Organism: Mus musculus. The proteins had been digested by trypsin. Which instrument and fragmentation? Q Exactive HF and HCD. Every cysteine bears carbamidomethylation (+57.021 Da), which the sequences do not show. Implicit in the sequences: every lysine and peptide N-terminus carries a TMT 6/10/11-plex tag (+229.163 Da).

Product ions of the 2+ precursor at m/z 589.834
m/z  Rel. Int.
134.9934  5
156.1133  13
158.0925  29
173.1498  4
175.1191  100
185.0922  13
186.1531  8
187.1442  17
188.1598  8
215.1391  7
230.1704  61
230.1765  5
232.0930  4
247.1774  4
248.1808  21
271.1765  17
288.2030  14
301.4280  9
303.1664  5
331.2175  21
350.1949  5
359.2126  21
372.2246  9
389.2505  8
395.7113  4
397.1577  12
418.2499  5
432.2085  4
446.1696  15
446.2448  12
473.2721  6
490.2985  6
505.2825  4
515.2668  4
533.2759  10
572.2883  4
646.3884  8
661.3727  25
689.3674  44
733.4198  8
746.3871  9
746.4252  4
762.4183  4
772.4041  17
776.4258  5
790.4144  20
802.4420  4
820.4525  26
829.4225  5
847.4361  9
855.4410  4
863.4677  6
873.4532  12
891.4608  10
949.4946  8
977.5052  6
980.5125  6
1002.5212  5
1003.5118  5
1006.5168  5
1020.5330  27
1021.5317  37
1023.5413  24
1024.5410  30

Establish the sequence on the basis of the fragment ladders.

The precursor's neutral mass is 1177.653 Da, given m/z 589.834 and charge 2+.

Here is the y series, read from the C-terminus and starting from water plus a proton (19.018):
y1 175.1191: +156.1013 = R
y2 288.2030: +113.0839 = L/I
y3 389.2505: +101.0475 = T
y4 490.2985: +101.0480 = T
y? 646.3884: +156.0899 = possibly R, or G + V
y? 733.4198: +87.0314 = S
y? 820.4525: +87.0327 = S
Mass difference, last y ion to MH+: 358.21 = E with the terminal +229.16

b series, read from the N-terminus, starting from a proton (1.007):
b1 359.2126: +358.2053 = E with the terminal +229.16
b2 446.2448: +87.0322 = S
b3 533.2759: +87.0311 = S
b? 689.3674: +156.0915 = possibly R, or G + V
b? 790.4144: +101.0470 = T
b? 891.4608: +101.0464 = T
What is left from the last b ion to MH+ less water: 269.19 = possibly L/I + R

Reading, N- to C-terminus: ESS<156.0915>TTLR (unresolved stretches are given as masses). L is written for L/I.

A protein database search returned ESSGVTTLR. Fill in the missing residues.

156.0915 Da is GV, whose residues add up to 156.090.
The whole peptide comes to 1177.651 Da, against 1177.653 measured.

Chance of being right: 99%
Ions assigned: 175.12 [y1]; 230.17 [cleaved tag]; 689.37 [b5]; 158.09 [y1-NH3]; 820.45 [y8]; 661.37 [a5]; 331.22 [a1]; 359.21 [b1]; 790.41 [b6]; 271.18 [y2-NH3]; 772.40 [b6-H2O]; 187.14 [int. TL-CO]; 288.20 [y2]; 446.24 [b2]; 873.45 [b7-H2O]; 533.28 [b3]; 891.46 [b7]; 372.22 [y3-NH3]; 733.42 [y7]; 646.39 [y6]; 389.25 [y3]; 215.14 [int. TL]; 863.47 [a7]; 473.27 [y4-NH3]; 490.30 [y4]; 418.25 [a2]; 232.09 [int. SSG]; 762.42 [a6]; 505.28 [a3]; 802.44 [y8-H2O]; 572.29 [b4-H2O]; 515.27 [b3-H2O]